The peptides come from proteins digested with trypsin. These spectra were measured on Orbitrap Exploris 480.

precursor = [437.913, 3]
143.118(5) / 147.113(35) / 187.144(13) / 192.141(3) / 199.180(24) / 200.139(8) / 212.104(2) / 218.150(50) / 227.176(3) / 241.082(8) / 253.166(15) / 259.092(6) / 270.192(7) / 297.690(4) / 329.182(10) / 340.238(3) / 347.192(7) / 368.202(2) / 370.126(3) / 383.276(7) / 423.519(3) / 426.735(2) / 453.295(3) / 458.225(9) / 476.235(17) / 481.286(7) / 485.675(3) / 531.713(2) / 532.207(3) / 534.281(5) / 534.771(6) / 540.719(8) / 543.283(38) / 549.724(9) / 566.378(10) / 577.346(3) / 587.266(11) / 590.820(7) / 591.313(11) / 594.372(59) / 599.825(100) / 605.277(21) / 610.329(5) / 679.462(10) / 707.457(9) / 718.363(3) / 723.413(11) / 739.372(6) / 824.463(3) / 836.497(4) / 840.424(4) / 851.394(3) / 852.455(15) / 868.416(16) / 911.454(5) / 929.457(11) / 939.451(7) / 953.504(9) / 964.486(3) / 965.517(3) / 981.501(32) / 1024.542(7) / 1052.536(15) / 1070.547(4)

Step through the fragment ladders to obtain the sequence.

The precursor is at m/z 437.913, its charge is 3+, and its neutral mass is 1310.717 Da.

Series: y; read from: C-terminus; start: water plus a proton (19.018):
y1 147.113: +128.095 = K
y2 218.150: +71.037 = A
y3 347.192: +129.042 = E
y4 476.235: +129.043 = E
y5 605.277: +129.042 = E
y6 718.363: +113.086 = L/I
y8 929.457: +211.094 = perhaps N + P (order unknown)
End of the y ladder to MH+: 382.27 = unidentified residues

b ions read from the N-terminal end; the starting point is a proton (1.007):
b2 227.176: +226.169 = tentatively L/I + L/I
b3 383.276: +156.100 = R
b5 594.372: +211.096 = perhaps N + P (order unknown)
b6 707.457: +113.085 = L/I
b7 836.497: +129.040 = E

Combined: [226.169 Da]R[211.096 Da]LEEEAK. These steps give only the mass of each gap. L = Leu or Ile.

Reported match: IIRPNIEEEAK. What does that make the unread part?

- II: calculated 226.168, observed 226.169
- PN: calculated 211.096, observed 211.096
The peptide's calculated mass is 1310.719 Da.

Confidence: 99%
Peaks accounted for: 147.113 (y1), 218.150 (y2), 347.192 (y3), 476.235 (y4), 605.277 (y5), 718.363 (y6), 929.457 (y8), 543.283 (y9++), 599.825 (y10++), 227.176 (b2), 383.276 (b3), 192.141 (b3++), 594.372 (b5), 297.690 (b5++), 707.457 (b6), 836.497 (b7), 200.139 (y2-H2O), 329.182 (y3-H2O), 458.225 (y4-H2O), 587.266 (y5-H2O), 911.454 (y8-H2O), 534.281 (y9-H2O++), 534.771 (y9-NH3++), 590.820 (y10-H2O++), 591.313 (y10-NH3++), 577.346 (b5-NH3), 199.180 (a2), 566.378 (a5), 679.462 (a6), 212.104 (internal-PN), 241.082 (internal-EE-H2O), 259.092 (internal-EE), 270.192 (internal-IR), 368.202 (internal-RPN), 481.286 (internal-IRPN)